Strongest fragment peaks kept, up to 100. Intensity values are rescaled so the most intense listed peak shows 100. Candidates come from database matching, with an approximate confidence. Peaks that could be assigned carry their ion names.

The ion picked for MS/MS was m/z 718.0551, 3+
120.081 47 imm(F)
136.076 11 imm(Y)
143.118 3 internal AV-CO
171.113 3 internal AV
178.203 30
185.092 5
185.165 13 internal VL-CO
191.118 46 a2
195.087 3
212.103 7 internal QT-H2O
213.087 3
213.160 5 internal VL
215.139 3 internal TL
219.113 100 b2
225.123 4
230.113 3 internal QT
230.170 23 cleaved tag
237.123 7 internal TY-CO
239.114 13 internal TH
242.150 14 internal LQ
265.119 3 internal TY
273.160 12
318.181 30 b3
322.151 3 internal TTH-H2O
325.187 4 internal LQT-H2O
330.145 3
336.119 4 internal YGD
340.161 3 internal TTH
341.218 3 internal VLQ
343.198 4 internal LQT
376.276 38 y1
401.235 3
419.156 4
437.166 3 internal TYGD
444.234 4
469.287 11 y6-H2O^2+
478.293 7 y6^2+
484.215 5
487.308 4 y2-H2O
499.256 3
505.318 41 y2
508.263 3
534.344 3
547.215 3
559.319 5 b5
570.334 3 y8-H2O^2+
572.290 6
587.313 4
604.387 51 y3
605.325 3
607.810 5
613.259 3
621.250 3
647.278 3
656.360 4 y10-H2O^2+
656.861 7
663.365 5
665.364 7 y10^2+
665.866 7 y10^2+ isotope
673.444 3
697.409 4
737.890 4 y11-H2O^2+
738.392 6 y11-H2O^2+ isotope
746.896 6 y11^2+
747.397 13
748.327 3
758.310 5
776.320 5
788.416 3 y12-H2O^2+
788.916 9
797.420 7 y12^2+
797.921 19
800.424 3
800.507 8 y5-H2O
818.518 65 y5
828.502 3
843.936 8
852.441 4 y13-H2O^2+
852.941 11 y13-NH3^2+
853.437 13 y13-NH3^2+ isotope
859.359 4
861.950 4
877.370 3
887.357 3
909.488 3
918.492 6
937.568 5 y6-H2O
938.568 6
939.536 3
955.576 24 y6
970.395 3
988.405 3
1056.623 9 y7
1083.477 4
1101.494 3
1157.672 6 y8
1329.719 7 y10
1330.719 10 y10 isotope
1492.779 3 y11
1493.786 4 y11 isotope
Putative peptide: FAVLQTYGDTTHTLVEK[TMT6plex], 99%
Monoisotopic mass: 2151.1415 Da
Error: +0.9 ppm
Cleavages seen: 12 of 16
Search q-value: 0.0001
Organism: Mus musculus

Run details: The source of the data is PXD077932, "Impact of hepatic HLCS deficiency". The sample under study is from Mus musculus. Sample conditions: run type: fraction series; material: liver; genotype: Hlcs floxed; time: 24 h fasted; tmt mix: eGFP-injected control and iCre-injected Hlcs liver knockout; fraction: 2. Protease used: trypsin. For these measurements the instrument was Orbitrap Fusion Lumos and fragmentation was done by HCD.